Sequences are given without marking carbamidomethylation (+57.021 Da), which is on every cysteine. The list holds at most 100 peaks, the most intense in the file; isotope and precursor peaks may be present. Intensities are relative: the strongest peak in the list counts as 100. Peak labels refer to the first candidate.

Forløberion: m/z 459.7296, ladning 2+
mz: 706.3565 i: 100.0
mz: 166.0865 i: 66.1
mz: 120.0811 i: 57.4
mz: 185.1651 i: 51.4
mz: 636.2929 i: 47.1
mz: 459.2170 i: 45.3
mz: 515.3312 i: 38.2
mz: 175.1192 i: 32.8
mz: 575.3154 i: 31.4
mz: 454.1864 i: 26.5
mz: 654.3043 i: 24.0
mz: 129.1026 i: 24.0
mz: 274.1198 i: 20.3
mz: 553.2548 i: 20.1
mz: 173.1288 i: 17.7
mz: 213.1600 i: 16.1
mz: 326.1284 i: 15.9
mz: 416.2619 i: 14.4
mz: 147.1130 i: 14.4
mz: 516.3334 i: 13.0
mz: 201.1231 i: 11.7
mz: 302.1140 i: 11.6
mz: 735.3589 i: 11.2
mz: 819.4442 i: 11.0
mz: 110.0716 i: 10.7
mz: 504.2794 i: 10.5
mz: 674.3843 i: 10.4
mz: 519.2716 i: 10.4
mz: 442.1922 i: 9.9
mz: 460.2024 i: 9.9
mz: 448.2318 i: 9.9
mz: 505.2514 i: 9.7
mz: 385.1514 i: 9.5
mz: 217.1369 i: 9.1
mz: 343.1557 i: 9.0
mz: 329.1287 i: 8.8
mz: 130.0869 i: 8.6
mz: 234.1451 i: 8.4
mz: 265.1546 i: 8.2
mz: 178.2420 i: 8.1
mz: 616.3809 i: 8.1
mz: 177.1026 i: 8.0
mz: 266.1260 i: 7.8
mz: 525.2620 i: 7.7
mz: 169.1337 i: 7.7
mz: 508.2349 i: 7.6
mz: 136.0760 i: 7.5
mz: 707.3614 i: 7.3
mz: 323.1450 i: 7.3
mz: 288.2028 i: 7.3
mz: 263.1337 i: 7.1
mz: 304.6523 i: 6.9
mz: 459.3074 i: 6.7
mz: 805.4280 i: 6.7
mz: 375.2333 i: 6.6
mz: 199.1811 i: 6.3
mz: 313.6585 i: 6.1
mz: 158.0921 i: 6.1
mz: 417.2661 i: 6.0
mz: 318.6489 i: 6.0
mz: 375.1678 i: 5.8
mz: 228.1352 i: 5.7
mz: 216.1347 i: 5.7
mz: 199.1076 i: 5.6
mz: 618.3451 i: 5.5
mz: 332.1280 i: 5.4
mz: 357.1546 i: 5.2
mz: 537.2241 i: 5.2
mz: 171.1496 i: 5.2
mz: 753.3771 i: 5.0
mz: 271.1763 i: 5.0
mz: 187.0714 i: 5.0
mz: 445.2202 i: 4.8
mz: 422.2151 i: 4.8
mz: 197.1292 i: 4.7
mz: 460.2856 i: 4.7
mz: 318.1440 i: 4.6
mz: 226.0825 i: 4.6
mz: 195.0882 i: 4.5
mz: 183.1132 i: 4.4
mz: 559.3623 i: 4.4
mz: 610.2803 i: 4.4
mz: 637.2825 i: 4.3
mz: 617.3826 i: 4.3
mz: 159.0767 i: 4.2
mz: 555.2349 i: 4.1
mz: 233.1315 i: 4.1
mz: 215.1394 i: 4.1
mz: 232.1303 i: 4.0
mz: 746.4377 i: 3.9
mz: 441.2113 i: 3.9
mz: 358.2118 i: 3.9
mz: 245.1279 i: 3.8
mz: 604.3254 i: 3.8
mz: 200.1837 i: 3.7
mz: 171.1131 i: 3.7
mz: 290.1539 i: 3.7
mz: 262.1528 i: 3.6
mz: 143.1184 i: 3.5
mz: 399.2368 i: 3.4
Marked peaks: {"110.0716": "immonium H", "120.0811": "immonium F", "166.0865": "y1", "265.1546": "y2", "318.6489": "b6-H2O++", "323.1450": "int(GHQ)", "326.1284": "b3", "422.2151": "int(GHQV)", "454.1864": "b4", "525.2620": "a5", "553.2548": "b5", "575.3154": "y5-H2O", "636.2929": "b6-H2O", "637.2825": "b6-NH3", "654.3043": "b6", "735.3589": "b7-H2O", "753.3771": "b7"}
Interpretation: MGHQVTVF
Assignment confidence: 0.95
PTMs: none | Precursor error: +1.9 ppm | Bonds covered: 5 of 7 | Termini: one end was not made by the enzyme

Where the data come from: Taxon: Moorella thermoacetica ATCC 39073. Conditions of this sample: strain: ATCC 39073. Peptides were generated by digestion with trypsin. Instrument used: Orbitrap Fusion Lumos. Fragmentation used: HCD.